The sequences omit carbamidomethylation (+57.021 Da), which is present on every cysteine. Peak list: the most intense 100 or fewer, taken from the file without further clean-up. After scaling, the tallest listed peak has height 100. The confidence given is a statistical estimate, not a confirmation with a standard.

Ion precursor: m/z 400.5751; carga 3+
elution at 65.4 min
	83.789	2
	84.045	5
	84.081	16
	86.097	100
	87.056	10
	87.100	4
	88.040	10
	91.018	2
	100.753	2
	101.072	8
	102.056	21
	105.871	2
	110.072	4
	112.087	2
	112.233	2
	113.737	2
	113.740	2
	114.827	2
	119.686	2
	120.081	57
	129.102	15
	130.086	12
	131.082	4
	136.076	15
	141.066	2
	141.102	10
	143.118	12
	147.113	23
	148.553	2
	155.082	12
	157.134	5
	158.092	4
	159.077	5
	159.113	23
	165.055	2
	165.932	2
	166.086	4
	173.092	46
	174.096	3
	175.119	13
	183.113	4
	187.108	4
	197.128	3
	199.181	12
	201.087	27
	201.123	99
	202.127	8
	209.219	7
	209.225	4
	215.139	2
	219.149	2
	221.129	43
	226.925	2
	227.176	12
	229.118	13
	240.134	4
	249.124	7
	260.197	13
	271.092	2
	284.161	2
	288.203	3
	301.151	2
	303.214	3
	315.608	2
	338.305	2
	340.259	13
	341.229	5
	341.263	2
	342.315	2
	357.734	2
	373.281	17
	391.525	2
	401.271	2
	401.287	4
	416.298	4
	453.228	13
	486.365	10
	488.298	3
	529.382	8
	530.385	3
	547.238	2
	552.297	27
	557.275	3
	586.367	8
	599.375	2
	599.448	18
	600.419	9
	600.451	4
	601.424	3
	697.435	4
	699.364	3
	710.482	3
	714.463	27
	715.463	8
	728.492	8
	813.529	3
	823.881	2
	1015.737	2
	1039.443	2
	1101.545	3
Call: DLASVNALLRK - confident
Modified residues: none | Elemental formula: C52H94N16O16 | Precursor mass error: +0.1 ppm | Matched intensity: 39% | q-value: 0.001 | Precursor neutral mass: 1198.703 Da
Fragment annotation:
- imm L/I, 86.10
- a2+, 201.12
- y6+, 714.46
- y1+, 147.11
- imm K-NH3, 84.08
- y1-H2O+, 129.10
- b2+, 229.12
- y1-NH3+, 130.09
- imm N, 87.06
- a1+, 88.04
- y5+, 600.42
- y4+, 529.38
- y6+ isotope, 715.46
- a2+ isotope, 202.13
- imm L/I isotope, 87.10
- y6-NH3+, 697.44
- y3+, 416.30
- y7+, 813.53
- y2+, 303.21
- y4+ isotope, 530.39
- y5+ isotope, 601.42
- internal SVN, 301.15
- y6++, 357.73
- imm R-NH3, 112.09

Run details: Peptides were generated by digestion with trypsin. The mass spectrometer was Q Exactive.